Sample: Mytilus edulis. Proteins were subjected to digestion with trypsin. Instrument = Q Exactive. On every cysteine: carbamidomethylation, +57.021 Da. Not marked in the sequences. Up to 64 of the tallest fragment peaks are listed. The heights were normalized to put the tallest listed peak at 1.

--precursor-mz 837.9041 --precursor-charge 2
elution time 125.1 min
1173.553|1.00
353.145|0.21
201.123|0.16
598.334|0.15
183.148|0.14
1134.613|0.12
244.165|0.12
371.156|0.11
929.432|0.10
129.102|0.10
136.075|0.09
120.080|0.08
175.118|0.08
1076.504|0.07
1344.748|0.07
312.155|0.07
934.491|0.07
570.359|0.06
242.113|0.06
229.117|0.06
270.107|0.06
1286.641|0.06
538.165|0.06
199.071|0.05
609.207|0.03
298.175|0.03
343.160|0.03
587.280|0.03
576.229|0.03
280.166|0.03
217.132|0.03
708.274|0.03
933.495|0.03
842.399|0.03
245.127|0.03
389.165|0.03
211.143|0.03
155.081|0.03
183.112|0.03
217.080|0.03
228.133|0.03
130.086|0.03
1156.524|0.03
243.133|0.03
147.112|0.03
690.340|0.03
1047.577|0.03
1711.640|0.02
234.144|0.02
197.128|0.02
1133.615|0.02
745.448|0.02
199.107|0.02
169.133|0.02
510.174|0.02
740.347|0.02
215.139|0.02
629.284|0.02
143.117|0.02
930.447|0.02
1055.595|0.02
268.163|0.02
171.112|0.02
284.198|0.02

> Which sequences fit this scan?
ESATLPFSEDFYLR
Certainty: almost certain
Other possibilities: none in contention

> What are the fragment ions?
immonium F (120.080); immonium Y (136.075); y1+ (175.118); LP-CO internal (183.148); TL-H2O internal (197.128); b2-H2O+ (199.071); LP internal (211.143); TL internal (215.139); b2+ (217.080); PF-CO internal (217.132); PF internal (245.127); b3-H2O+ (270.107); b4-H2O+ (371.156); b4+ (389.165); PFSED internal (576.229); y9++ (587.280); y4+ (598.334); y6+ (842.399); y7+ (929.432); y8+ (1076.504); y9-NH3+ (1156.524); y9+ (1173.553); y10+ (1286.641)

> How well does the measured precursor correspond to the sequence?
The mass error is 0.0 ppm, as the calculated m/z is 837.9041.

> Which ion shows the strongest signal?
m/z 1173.553 represents y9+, namely the last 9 residues (PFSEDFYLR), charge 1+.

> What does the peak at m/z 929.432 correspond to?
The ion observed at m/z 929.432 is y7+. It represents the last 7 residues (SEDFYLR), charge 1+.